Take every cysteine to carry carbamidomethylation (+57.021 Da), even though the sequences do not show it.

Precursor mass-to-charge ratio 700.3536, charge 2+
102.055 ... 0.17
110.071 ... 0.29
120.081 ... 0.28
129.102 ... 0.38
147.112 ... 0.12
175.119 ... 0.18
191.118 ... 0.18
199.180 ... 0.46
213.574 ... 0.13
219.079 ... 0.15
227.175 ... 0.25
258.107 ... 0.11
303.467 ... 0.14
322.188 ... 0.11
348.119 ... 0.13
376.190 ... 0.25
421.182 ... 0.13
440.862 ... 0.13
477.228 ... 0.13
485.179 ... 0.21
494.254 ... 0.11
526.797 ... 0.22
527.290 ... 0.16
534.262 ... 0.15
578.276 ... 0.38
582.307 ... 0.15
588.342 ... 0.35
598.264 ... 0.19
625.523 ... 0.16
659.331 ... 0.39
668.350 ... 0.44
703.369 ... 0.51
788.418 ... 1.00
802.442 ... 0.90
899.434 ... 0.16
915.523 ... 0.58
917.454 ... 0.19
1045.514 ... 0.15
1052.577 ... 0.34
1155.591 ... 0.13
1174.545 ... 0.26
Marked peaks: [(175.12, "y1"), (376.19, "y3"), (588.34, "y5"), (703.37, "y6"), (802.44, "y7"), (915.52, "y8"), (1052.58, "y9"), (526.80, "y9++"), (219.08, "b2"), (348.12, "b3"), (485.18, "b4"), (598.26, "b5"), (582.31, "y10-H2O++"), (421.18, "b4-CH4SO"), (534.26, "b5-CH4SO"), (668.35, "prec-CH4SO++"), (102.06, "Imm-E"), (110.07, "Imm-H")]
Rank 1: M[+15.9949]AEHIVDLVSNR (0.99)
Modified residues: oxidation on M1; Elemental formula: C58H98N18O20S; Precursor mass error: +0.1 ppm; Cleavages seen: 8 of 11; Protein match: Glycerol-3-phosphate dehydrogenase (BATR1942_02250, A0ABM5LUL1); Organism: Bacillus atrophaeus; Precursor neutral mass: 1398.693 Da; Order taken from the database: M1-A2, L8-V9, S10-N11
Probably mixed in: LLEQEPITTDGGK (2+), giving y1 147.11, b2 227.18, y5 477.23, y6 578.28, y9 917.45, y10 1045.51

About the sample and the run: Derived from Bacillus atrophaeus ATCC 9372. Sample conditions: strain: ATCC 9372; material: spores; extract: SDS-PAGE single band, trypsin digest. The protease used was trypsin. Note that the instrument was Q Exactive HF.